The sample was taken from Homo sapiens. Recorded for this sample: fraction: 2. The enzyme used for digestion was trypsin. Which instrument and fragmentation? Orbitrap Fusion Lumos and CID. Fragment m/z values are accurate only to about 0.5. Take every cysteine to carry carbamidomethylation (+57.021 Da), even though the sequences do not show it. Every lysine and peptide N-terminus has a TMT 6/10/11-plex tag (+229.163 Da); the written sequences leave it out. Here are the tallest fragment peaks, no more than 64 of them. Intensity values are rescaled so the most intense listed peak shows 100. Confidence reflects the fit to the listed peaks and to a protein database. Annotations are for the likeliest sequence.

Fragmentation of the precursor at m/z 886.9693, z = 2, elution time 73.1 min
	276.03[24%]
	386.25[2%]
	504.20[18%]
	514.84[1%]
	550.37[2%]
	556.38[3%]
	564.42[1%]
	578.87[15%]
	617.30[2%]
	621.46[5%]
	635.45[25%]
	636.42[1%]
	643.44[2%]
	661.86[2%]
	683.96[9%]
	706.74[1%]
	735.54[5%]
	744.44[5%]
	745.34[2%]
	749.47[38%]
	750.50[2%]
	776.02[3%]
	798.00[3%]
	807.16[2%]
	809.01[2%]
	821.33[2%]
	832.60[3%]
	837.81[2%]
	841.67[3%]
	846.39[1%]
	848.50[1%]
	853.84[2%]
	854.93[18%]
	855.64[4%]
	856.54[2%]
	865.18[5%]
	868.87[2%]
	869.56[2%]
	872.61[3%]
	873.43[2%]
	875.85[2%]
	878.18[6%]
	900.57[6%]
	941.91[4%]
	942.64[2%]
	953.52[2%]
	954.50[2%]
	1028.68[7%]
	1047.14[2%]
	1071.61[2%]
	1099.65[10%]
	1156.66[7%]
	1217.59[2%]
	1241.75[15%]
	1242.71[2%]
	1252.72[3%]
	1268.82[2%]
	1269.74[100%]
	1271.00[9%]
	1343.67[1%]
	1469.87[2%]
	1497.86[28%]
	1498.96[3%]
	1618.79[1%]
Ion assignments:
276.03  y2 +PC
504.20  y4 +PM
617.30  y5 +I
386.25  b1 +R
556.38  b3 +AV
643.44  b4 +S
744.44  b5 +T
900.57  b7 +GV
1028.68  b8 +Q
1099.65  b9 +A
1156.66  b10 +G
578.87  b10²⁺
1269.74  b11 +I
635.45  b11²⁺
683.96  b12²⁺ +P
1497.86  b13 +M
749.47  b13²⁺
798.00  b14²⁺ +P
954.50  y9-H2O
1252.72  b11-NH3
872.61  a7
1241.75  a11
878.18  parent-H2O²⁺
1498.96  b13 13C
Candidates, best first:
1) RAVSTGVQAGIPMPC, probability 99%
Calculated monoisotopic mass: 1771.9276 Da
Intensity explained: 75%
Species: Homo sapiens
Measured neutral mass: 1771.924 Da
Cleavage: one end was not made by the enzyme